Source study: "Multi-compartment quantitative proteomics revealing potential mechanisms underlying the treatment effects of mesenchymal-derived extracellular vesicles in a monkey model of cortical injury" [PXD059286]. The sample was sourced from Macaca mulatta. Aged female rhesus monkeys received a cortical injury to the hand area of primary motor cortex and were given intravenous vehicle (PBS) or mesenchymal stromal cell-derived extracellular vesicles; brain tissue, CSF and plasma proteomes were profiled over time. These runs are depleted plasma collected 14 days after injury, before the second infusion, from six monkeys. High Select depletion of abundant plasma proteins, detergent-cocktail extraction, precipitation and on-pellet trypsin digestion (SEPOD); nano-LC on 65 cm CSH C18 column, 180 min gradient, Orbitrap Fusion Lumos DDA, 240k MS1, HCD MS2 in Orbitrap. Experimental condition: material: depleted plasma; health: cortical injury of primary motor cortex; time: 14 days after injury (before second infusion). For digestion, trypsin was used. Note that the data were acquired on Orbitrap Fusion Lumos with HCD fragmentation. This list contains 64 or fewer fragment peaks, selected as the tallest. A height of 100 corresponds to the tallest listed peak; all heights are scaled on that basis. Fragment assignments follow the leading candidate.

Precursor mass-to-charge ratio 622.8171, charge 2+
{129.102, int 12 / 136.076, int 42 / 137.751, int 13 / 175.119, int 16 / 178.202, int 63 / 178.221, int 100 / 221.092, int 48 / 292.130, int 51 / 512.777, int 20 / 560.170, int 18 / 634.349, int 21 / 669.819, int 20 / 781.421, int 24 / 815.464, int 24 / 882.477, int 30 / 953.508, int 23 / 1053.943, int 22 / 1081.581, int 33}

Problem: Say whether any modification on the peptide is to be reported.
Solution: No, none to report.

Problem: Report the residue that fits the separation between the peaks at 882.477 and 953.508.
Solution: Gap of 71.031 observed, consistent with residue mass 71.037 for alanine (A).

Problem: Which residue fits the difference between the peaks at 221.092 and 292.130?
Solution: The interval measures 71.038 and matches alanine (A), residue mass 71.037.

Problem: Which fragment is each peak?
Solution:
- 634.349: y5
- 781.421: y6 +F
- 882.477: y7 +T
- 953.508: y8 +A
- 512.777: y9 2+ +A
- 221.092: b2 +YG
- 292.130: b3 +A
- 129.102: y1-H2O
- 136.076: imm(Y)

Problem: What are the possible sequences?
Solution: YGAATFTRTEK
How sure: 99%

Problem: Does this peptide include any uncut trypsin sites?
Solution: Number missed: 1, directly after R8.

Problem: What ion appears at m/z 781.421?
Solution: mz=781.421; ion=y6; description=the last 6 residues (FTRTEK), charge 1+

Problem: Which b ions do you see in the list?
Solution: b2 and b3.